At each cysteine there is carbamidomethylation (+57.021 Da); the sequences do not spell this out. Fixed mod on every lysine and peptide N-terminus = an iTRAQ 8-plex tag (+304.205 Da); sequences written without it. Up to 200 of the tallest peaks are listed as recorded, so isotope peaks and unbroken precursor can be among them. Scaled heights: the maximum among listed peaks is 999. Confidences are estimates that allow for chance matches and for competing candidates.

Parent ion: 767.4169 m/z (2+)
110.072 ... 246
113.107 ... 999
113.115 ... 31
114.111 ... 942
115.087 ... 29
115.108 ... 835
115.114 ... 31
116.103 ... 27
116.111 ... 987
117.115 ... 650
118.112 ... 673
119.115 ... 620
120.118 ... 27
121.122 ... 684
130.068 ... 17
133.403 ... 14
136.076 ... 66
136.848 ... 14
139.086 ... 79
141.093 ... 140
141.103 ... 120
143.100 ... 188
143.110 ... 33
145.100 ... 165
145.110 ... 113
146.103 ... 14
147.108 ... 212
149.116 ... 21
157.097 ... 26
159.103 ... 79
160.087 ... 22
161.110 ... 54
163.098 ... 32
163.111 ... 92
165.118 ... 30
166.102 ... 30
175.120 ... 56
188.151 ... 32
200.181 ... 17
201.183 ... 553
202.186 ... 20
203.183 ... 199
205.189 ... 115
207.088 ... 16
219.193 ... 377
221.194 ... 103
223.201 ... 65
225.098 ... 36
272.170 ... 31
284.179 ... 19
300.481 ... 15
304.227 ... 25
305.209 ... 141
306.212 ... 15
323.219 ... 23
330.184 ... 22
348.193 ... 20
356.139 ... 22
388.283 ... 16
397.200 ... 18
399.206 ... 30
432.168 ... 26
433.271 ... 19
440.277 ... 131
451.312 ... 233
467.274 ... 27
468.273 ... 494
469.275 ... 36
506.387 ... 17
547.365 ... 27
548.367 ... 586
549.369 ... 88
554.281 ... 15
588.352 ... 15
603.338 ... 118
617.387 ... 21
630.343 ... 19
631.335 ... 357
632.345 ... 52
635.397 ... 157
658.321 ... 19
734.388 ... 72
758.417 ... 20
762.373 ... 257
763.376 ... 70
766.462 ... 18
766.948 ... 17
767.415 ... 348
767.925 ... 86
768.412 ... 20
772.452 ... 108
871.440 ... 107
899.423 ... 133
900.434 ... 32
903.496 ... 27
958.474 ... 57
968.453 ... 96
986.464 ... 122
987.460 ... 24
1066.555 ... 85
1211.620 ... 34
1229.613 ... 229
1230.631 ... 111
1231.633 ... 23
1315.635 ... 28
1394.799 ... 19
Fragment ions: y1 at 451.312; y2 at 548.367; y3 at 635.397; y4 at 772.452; y5 at 903.496; y6 at 1066.555; b1 at 468.273; b2 at 631.335; b3 at 762.373; b4 at 899.423; b5 at 986.464; y3-H2O at 617.387; b5-H2O at 968.453; a1 at 440.277; a2 at 603.338; a3 at 734.388; a4 at 871.440; p-H2O²⁺ at 758.417; p²⁺ at 767.415; internal HS-H2O at 207.088; internal HS at 225.098; internal YMH at 432.168; imm H at 110.072; imm Y at 136.076; tag ion at 305.209; tag reporter at 113.107; tag reporter at 113.115; tag reporter at 114.111; tag reporter at 115.108; tag reporter at 115.114; tag reporter at 116.103; tag reporter at 116.111; tag reporter at 117.115; tag reporter at 118.112; tag reporter at 119.115; tag reporter at 120.118; tag reporter at 121.122; tag ion 13C at 306.212; b1 13C at 469.275; y2 13C at 549.369; b3 13C at 763.376; b4 13C at 900.434; b5 13C at 987.460
Top candidate: YYMHSPK
Probability: 99%
Calculated monoisotopic mass: 1532.8271 Da | Intensity explained: 72% | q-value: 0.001 | From protein: Uncharacterized protein (PCOR1329_LOCUS11967, A0ABN9QKM5) | Precursor neutral mass: 1532.819 Da | Order taken from the database: none

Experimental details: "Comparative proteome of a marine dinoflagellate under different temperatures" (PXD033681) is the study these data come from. The sample material stems from Prorocentrum donghaiense. Trizol protein extraction, reduction/alkylation, trypsin digestion, C18 desalting, iTRAQ 8-plex labelling, high-pH reversed-phase fractionation, nano-LC-MS/MS on a Q Exactive. Experimental condition: material: cells; medium: K medium in filtered seawater (30 psu); itraq mix: 19, 22, 25 and 28 °C, two biological replicates each. The proteins underwent trypsin digestion. Instrument: Q Exactive (fragmentation by HCD).